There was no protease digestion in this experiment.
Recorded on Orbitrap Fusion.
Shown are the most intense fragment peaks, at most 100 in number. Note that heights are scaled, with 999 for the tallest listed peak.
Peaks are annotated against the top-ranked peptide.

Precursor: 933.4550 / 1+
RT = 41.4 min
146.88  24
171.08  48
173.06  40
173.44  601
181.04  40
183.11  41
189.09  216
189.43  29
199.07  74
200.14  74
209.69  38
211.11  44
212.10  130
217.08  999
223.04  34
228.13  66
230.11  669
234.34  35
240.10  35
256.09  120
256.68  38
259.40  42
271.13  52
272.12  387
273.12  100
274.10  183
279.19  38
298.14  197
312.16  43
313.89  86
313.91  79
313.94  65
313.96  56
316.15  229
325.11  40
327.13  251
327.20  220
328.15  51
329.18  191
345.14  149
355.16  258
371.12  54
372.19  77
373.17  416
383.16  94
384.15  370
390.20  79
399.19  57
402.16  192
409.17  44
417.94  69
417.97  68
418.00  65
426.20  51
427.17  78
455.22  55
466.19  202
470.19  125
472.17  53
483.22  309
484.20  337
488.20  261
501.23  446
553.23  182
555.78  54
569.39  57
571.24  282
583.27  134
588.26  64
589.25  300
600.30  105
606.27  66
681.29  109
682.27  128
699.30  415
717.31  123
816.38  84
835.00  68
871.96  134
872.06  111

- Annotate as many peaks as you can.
  217.08 is b2 | 316.15 is b3 | 373.17 is b4 | 488.20 is b5 | 589.25 is b6 | 717.31 is b7 | 816.38 is b8 | 327.20 is y3-H2O | 600.30 is y6-H2O | 355.16 is b4-H2O | 470.19 is b5-H2O | 571.24 is b6-H2O | 699.30 is b7-H2O | 189.09 is a2 | 256.09 is GDT-H2O internal | 272.12 is VGD internal | 274.10 is GDT internal | 327.13 is DTQ-H2O internal | 329.18 is TQV internal | 345.14 is DTQ internal | 402.16 is GDTQ internal

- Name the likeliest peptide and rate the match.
  SEVGDTQVV
Probability: 0.99

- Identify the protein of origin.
  T-complex protein 1 subunit theta (CCT8, P50990), residues 353 to 361.

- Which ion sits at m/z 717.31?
  Ion: b7. m/z: 717.31. Corresponds to the first 7 residues (SEVGDTQ), charge 1+.

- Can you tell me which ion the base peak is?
  For m/z 217.08, the assignment is b2: the first 2 residues (SE), charge 1+.

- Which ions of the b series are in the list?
  b2, b3, b4, b5, b6, b7 and b8.